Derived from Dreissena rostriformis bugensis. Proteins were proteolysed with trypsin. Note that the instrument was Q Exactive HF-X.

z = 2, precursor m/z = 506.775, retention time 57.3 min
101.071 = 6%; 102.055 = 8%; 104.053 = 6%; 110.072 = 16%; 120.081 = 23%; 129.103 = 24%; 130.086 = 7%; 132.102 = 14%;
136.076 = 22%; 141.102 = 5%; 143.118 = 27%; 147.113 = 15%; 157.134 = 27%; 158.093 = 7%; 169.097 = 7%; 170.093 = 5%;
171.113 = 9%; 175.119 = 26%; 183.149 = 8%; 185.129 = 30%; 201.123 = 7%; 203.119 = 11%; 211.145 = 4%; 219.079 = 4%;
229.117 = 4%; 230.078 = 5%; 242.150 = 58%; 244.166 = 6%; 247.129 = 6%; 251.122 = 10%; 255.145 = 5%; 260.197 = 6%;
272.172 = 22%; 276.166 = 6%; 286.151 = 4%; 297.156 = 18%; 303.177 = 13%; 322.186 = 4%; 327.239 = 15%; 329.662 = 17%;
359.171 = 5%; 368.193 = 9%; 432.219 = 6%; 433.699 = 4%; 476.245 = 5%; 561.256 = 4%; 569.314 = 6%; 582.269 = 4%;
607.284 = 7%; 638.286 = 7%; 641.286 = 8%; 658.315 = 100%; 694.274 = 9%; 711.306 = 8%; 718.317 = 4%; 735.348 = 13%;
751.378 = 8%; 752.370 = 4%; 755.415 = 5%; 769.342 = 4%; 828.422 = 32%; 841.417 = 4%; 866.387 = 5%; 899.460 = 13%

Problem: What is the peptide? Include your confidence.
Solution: LAGLPEEQR - confident, 99%

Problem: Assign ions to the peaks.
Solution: y1 +R (175.119) | y2 +Q (303.177) | y3 +E (432.219) | y5 +PE (658.315) | y5^2 (329.662) | y7 +GL (828.422) | y8 +A (899.460) | b2 +LA (185.129) | b3 +G (242.150) | y1-17 (158.093) | y2-17 (286.151) | y5-17 (641.286) | a2 (157.134) | internal-GL-28 (143.118) | internal-GL (171.113) | internal-LP-28 (183.149) | internal-LP (211.145) | immonium Q (101.071) | immonium E (102.055)

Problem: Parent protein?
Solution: MICOS complex subunit MIC19 (DPMN_005345, A0A9D4MQ29, Dreissena polymorpha), residues 31 to 39.

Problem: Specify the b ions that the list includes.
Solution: b2 and b3.